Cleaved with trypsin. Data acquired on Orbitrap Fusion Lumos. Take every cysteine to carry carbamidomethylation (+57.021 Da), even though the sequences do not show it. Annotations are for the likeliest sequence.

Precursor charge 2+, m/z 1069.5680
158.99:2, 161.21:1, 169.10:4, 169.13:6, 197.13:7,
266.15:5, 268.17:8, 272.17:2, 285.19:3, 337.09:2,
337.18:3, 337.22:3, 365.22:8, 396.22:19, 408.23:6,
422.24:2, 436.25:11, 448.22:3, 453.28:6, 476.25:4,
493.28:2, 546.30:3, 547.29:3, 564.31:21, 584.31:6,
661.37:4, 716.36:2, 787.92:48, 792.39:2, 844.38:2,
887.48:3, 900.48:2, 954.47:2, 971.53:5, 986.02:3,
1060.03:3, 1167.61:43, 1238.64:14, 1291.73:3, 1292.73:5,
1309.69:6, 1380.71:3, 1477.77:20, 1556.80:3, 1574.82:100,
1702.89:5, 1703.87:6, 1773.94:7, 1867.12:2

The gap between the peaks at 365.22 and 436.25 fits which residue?
A difference of 71.03 is observed; it matches alanine (A), residue mass 71.04.

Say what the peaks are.
b2 at 169.10; int PV-28 at 169.13; int PV at 197.13; b3 at 266.15; int APV at 268.17; y2 at 272.17; int PPAA at 337.18; a4 at 337.22; b4 at 365.22; int PVAQ at 396.22; int PPAAA at 408.23; b5 at 436.25; int PVAQP at 493.28; b6-18 at 546.30; b6-17 at 547.29; b6 at 564.31; y13^2 at 584.31; b7 at 661.37; y8 at 716.36; y18^2 at 787.92; y20^2 at 887.48; b10 at 900.48; b11 at 971.53; y13 at 1167.61; y14 at 1238.64; y15 at 1309.69; y16 at 1380.71; y17 at 1477.77; y18-18 at 1556.80; y18 at 1574.82; y19 at 1702.89; y20 at 1773.94

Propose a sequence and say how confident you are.
PAPVAQPPAAAPPSAVGSSAAAPR
Chance of being right: 99%
Competing matches: none found

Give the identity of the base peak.
The m/z 1574.82 peak is y18, meaning the last 18 residues (PPAAAPPSAVGSSAAAPR), charge 1+.

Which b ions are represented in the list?
b2, b3, b4, b5, b6, b7, b10 and b11.

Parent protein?
Coiled-coil-helix-coiled-coil-helix domain-containing protein 2 (CHCHD2, Q9Y6H1), residues 28 to 51 (shared; other genes: 1).